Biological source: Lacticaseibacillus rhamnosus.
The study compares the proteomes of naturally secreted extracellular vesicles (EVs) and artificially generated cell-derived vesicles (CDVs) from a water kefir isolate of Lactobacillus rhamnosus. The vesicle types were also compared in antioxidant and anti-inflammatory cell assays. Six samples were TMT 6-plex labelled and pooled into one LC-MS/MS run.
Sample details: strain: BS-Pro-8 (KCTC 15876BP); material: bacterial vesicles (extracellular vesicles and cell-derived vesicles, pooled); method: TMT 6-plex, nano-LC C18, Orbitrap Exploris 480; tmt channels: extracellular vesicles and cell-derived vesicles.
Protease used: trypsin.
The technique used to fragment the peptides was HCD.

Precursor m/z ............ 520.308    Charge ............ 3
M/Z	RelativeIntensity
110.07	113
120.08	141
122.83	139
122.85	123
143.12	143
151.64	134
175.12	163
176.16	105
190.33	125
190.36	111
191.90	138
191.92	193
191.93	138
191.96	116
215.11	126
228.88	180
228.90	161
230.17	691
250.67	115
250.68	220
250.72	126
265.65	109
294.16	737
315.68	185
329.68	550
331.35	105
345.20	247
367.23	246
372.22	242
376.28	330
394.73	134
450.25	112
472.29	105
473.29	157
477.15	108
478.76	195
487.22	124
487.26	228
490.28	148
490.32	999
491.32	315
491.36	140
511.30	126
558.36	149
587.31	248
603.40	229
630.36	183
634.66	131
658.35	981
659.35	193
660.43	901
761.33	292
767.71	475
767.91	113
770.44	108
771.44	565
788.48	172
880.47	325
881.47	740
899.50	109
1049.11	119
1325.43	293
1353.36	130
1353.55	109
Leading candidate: (+229.16)-HYGALQGLNK(+229.16)
Assignment confidence: 99%
PTMs: a TMT 6/10/11-plex tag on the N-terminus and a TMT 6/10/11-plex tag on K10
Bonds covered: 9 of 9
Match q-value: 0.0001
Protein: 2,3-bisphosphoglycerate-dependent phosphoglycerate mutase (gpmA, A0A2A5L7N8)
Position in protein: 89-98
Protein's organism: Lacticaseibacillus rhamnosus
Labelled peaks: y1 at 376.28 | y2 at 490.32 | y3 at 603.40 | y4 at 660.43 | y5 at 788.48 | b1 at 367.23 | b2²⁺ at 265.65 | b3 at 587.31 | b3²⁺ at 294.16 | b4 at 658.35 | b4²⁺ at 329.68 | b5 at 771.44 | b6 at 899.50 | b6²⁺ at 450.25 | b7²⁺ at 478.76 | y2-NH3 at 473.29 | a4 at 630.36 | immonium H at 110.07 | intact tag at 230.17